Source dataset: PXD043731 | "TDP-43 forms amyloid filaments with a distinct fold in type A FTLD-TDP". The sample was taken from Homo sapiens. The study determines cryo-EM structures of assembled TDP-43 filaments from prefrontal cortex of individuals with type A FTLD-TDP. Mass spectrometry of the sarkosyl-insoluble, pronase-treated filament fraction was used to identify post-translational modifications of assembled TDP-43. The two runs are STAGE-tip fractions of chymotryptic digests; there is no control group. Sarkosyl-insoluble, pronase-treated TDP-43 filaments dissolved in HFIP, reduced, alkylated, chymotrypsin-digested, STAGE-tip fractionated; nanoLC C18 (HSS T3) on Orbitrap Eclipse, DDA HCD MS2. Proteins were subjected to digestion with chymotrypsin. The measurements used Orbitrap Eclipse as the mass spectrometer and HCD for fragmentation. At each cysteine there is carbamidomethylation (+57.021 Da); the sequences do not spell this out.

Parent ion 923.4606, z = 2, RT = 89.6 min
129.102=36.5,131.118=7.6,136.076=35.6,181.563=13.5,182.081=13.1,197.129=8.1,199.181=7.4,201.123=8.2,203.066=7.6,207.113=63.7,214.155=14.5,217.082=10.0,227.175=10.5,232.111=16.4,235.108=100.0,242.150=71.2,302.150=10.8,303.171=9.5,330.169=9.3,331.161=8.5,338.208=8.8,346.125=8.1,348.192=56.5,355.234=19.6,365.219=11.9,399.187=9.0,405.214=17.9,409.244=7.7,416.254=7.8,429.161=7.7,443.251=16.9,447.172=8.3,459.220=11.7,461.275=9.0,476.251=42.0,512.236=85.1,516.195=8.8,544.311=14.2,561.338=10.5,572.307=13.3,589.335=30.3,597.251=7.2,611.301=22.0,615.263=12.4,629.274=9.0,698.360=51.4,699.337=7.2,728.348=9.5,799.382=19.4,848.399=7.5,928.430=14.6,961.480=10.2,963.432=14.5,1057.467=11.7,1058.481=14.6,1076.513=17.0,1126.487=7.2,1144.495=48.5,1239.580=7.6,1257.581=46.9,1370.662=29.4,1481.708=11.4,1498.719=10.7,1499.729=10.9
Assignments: Y immonium at 136.076, y1 at 182.081, IL-CO internal at 199.181, LS internal at 201.123, SD internal at 203.066, a2 at 207.113, LQ-CO internal at 214.155, SE internal at 217.082, IL internal at 227.175, b2 at 235.108, LQ internal at 242.150, KSD internal at 331.161, SEE internal at 346.125, b3 at 348.192, LQI internal at 355.234, YLQ internal at 405.214, ILSE internal at 443.251, SEET internal at 447.172, b4-NH3 at 459.220, b4 at 476.251, y4 at 512.236, a5 at 561.338, b5-NH3 at 572.307, b5 at 589.335, y5 at 611.301, y7 at 799.382, y8 at 928.430, y9 at 1057.467, y10-H2O at 1126.487, y10 at 1144.495, y11-H2O at 1239.580, y11 at 1257.581, y12 at 1370.662, y13-NH3 at 1481.708, y13 at 1498.719, y13 isotope at 1499.729
Candidates:
1) AYLQILSEETSVKSDY [very strong]
Modified residues: none | Calculated monoisotopic mass: 1844.9044 Da | Matched intensity: 72% | Source protein: Interferon-induced, double-stranded RNA-activated protein kinase (EIF2AK2, P19525) | Taxon: Homo sapiens | Neutral mass: 1844.907 Da | Order not shown by the fragments: A1-Y2, T10-S11, K13-D15